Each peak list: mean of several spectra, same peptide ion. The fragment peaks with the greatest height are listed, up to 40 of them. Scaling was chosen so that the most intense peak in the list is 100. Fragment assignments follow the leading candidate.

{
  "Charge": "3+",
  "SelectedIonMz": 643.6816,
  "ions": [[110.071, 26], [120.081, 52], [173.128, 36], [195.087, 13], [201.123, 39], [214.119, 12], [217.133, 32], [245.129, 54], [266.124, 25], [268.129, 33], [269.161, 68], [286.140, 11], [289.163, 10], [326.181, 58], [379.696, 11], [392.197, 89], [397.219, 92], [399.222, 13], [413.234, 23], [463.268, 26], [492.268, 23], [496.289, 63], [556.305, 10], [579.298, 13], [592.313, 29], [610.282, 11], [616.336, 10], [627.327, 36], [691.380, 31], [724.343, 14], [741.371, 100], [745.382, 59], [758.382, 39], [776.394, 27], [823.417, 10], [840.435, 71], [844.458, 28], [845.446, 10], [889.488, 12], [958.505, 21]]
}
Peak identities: [(110.07, "Imm-H"), (120.08, "Imm-F"), (173.13, "a2"), (195.09, "internal-GH"), (201.12, "b2"), (214.12, "internal-VN"), (217.13, "internal-PF-CO"), (245.13, "internal-PF"), (266.12, "internal-AGH"), (268.13, "internal-PST-H2O"), (269.16, "y2"), (286.14, "internal-PST"), (326.18, "y3"), (392.20, "internal-PFF"), (397.22, "y4"), (399.22, "internal-PSTI"), (496.29, "y5"), (592.31, "b5"), (627.33, "y6"), (691.38, "b6"), (724.34, "y7-NH3"), (741.37, "y7"), (823.42, "y8-NH3"), (840.44, "y8"), (958.51, "b9-H2O")]
Suggested sequence: ISPFFVPSTIVNMVAGHL
How sure: 0.99
Formula: C91H141N21O23S; Calculated monoisotopic mass: 1928.0230 Da; Intensity explained: 77%; Bond coverage: 10 of 17; Source protein: 3-oxoacyl-[acyl-carrier-protein] synthase 2 (fabF, P0AAI5); Location: 130-147

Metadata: Organism: Escherichia coli. Fragmentation type: HCD.